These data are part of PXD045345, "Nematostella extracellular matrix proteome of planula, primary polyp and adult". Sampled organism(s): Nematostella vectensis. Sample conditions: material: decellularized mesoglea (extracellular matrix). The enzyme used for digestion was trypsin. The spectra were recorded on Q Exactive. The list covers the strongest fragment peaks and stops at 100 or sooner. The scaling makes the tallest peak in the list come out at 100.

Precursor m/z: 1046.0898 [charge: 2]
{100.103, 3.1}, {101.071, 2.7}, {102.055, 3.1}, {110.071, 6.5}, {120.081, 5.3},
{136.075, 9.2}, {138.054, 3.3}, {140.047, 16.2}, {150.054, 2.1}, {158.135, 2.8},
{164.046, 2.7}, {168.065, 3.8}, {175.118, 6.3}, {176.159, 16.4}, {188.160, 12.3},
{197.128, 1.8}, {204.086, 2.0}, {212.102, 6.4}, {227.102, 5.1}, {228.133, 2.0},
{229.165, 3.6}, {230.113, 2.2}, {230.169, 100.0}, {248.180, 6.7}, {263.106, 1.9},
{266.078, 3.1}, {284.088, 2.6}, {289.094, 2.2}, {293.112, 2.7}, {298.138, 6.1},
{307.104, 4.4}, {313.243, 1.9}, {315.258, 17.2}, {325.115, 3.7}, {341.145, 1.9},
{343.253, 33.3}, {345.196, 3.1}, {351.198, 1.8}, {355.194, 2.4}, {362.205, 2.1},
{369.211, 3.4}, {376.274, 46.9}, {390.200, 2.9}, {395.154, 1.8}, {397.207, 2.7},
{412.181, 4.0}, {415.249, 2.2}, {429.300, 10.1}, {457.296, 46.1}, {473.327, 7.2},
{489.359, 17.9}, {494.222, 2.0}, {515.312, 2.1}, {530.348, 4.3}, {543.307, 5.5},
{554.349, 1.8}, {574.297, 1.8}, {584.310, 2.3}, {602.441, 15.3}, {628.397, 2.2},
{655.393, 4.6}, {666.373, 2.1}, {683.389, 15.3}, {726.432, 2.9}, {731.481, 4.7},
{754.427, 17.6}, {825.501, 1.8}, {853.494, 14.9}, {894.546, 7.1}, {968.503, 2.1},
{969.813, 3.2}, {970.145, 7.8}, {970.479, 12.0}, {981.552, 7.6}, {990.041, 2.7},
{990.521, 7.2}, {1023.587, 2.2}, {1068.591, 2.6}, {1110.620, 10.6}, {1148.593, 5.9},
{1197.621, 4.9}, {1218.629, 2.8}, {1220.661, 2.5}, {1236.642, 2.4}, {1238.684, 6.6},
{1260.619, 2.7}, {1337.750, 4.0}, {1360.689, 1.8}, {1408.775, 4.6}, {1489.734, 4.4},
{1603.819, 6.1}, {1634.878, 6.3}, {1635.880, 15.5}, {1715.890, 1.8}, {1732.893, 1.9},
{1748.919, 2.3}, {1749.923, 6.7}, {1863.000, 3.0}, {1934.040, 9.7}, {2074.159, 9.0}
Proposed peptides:
1. (tmt)-LNPEAVQSEYELLK(tmt) (confidence 99%)
Modified residues: a TMT 6/10/11-plex tag on the N-terminus and a TMT 6/10/11-plex tag on K14
Elemental formula: C89[13C]8H157N19[15N]2O29
Intensity explained: 64%
Bond coverage: 13 of 13
Organism: Nematostella vectensis
Order not fixed by the main ion series: none
Fragment matches:
immonium Q	101.071
immonium E	102.055
immonium Y	136.075
NP internal	212.102
PE internal	227.102
VQ internal	228.133
cleaved tag	230.169
EY internal	293.112
PEA internal	298.138
a1	315.258
NPE internal	341.145
b1	343.253
y1	376.274
PEAV internal	397.207
NPEA internal	412.181
a2	429.300
b2	457.296
y2	489.359
b3	554.349
y3	602.441
a4	655.393
b4	683.389
a5	726.432
y4	731.481
b5	754.427
a6	825.501
b6	853.494
y5	894.546
b7	981.552
y6	1023.587
b8	1068.591
y7	1110.620
b9	1197.621
y8-H2O	1220.661
y8	1238.684
y9	1337.750
b10	1360.689
y10	1408.775
b11	1489.734
y12	1634.878
b13	1715.890
y13	1748.919